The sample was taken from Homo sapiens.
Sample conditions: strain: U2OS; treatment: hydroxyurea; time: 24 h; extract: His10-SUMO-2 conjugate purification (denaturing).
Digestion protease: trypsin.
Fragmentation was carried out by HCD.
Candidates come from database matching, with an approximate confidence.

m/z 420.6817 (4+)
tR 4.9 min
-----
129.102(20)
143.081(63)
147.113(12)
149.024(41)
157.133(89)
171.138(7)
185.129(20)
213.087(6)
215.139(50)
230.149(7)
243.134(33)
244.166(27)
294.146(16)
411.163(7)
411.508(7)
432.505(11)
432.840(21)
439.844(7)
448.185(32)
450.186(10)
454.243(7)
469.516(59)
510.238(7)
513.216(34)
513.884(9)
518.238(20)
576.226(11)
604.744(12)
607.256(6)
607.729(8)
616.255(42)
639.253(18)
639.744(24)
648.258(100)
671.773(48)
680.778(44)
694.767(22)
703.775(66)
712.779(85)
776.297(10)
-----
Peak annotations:
147.113  y1
294.146  y2
518.238  y4
450.186  y7^2
576.226  y9^2
604.744  y10^2
648.258  y11^2
432.505  y11^3
712.779  y12^2
513.216  y13^3
143.081  b2
129.102  y1-H2O
230.149  y2-CH4SO
454.243  y4-CH4SO
639.253  y11-H2O^2
639.744  y11-NH3^2
680.778  y12-CH4SO^2
703.775  y12-H2O^2
616.255  b12-H2O^2
157.133  internal AI-CO
185.129  internal AI
215.139  internal IE-CO
243.134  internal IE
411.163  internal ESGH
What it could be:
1. AAIESGHDDHESHM(+15.99)K - 0.99
Mods: oxidation on M14 | Theoretical neutral mass: 1678.7005 Da | Precursor error: -1.7 ppm | Intensity explained: 72% | Protein: Zinc finger protein 532 (ZNF532, Q9HCE3) | Position in protein: 28-42 | Taxon: Homo sapiens | Precursor neutral mass: 1678.698 Da | Order not shown by the fragments: H7-D8, D9-E11, S12-H13